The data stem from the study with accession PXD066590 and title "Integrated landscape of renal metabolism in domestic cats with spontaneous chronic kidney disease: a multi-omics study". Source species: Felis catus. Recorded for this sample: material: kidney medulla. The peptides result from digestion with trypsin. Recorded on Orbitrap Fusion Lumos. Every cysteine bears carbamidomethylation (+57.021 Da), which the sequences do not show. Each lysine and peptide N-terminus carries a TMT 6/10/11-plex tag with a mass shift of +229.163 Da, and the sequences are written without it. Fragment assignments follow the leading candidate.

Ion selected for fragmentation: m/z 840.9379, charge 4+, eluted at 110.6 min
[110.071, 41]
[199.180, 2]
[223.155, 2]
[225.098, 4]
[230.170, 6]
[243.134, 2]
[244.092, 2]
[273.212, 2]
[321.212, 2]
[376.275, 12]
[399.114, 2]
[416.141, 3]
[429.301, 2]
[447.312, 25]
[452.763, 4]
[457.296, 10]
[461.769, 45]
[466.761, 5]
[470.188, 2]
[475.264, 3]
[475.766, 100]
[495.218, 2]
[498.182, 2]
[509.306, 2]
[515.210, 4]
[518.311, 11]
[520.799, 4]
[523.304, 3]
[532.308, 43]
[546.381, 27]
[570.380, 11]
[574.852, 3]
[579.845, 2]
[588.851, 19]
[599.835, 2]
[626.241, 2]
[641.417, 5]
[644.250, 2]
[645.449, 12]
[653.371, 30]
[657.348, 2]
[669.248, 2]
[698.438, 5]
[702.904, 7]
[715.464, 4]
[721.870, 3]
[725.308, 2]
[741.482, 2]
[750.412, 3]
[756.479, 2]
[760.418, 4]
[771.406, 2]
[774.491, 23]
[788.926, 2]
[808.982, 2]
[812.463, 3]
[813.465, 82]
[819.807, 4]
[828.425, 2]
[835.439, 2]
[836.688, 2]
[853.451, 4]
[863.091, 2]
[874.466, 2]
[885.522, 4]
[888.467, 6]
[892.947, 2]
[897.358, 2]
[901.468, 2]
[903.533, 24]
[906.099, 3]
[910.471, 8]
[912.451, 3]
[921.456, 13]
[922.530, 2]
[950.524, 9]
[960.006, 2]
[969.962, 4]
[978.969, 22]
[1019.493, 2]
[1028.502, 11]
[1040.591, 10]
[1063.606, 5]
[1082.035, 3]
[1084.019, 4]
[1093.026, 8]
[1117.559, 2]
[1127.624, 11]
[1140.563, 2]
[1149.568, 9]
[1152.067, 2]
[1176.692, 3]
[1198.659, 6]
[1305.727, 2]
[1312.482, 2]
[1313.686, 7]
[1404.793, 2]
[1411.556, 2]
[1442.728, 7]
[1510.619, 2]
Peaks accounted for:
| m/z | ion |
|---|---|
| 475.77 | b8(2+) |
| 813.47 | b7 |
| 532.31 | b9(2+) |
| 110.07 | immonium H |
| 653.37 | b11(2+) |
| 546.38 | y3 |
| 447.31 | y2 |
| 903.53 | y6 |
| 774.49 | y5 |
| 978.97 | y16(2+) |
| 588.85 | b10(2+) |
| 921.46 | y15(2+) |
| 645.45 | y4 |
| 376.28 | y1 |
| 1028.50 | y17(2+) |
| 1127.62 | y8 |
| 570.38 | b4 |
| 457.30 | b3 |
| 1040.59 | y7 |
| 1149.57 | y19(2+) |
| 950.52 | b8 |
| 1093.03 | y18(2+) |
| 910.47 | b16(2+) |
| 1313.69 | y10 |
| 702.90 | b12(2+) |
| 1442.73 | y11 |
| 1198.66 | y9 |
| 230.17 | whole tag |
| 641.42 | b5 |
| 698.44 | b6 |
| 1063.61 | b9 |
| 466.76 | b8-H2O(2+) |
| 1084.02 | y18-H2O(2+) |
| 760.42 | b13(2+) |
| 853.45 | b15(2+) |
| 520.80 | y7(2+) |
| 969.96 | y16-H2O(2+) |
| 225.10 | internal SH |
| 885.52 | y6-H2O |
| 416.14 | internal N(+0.98)GEN |
| 906.10 | b24(3+) |
| 1176.69 | b10 |
| 523.30 | b9-H2O(2+) |
| 721.87 | y11(2+) |
| 1082.04 | b19(2+) |
| 912.45 | y15-H2O(2+) |
| 243.13 | internal IE |
| 1019.49 | y17-H2O(2+) |
| 1140.56 | y19-H2O(2+) |
| 756.48 | y5-H2O |
| 579.85 | b10-H2O(2+) |
| 771.41 | y12(2+) |
| 788.93 | b14(2+) |
| 1305.73 | b11 |
| 828.43 | y13(2+) |
| 1404.79 | b12 |
| 429.30 | a3 |
| 657.35 | y10(2+) |
| 922.53 | a8 |
| 1152.07 | b21-H2O(2+) |
| 1117.56 | b20(2+) |
| 960.01 | b17(2+) |
| 892.95 | y14(2+) |
| 901.47 | b16-H2O(2+) |
| 836.69 | p-NH3(4+) |
| 495.22 | internal HEEV |
| 599.84 | y9(2+) |
| 273.21 | a1 |
| 863.09 | b23(3+) |
| 244.09 | internal EN |
Candidate sequences:
1) AGVLAGDHLIEVN(+0.98)GENVEDASHEEVVAK	very strong, 99%
Molecular formula: C139[13C]8H236N36[15N]2O51
Error: -0.8 ppm
Backbone bonds with an ion: 25 of 27
Protein: PDZ domain-containing protein (PDZK1, A0ABI7ZKX1)
Residues: 247-274
Species: Felis catus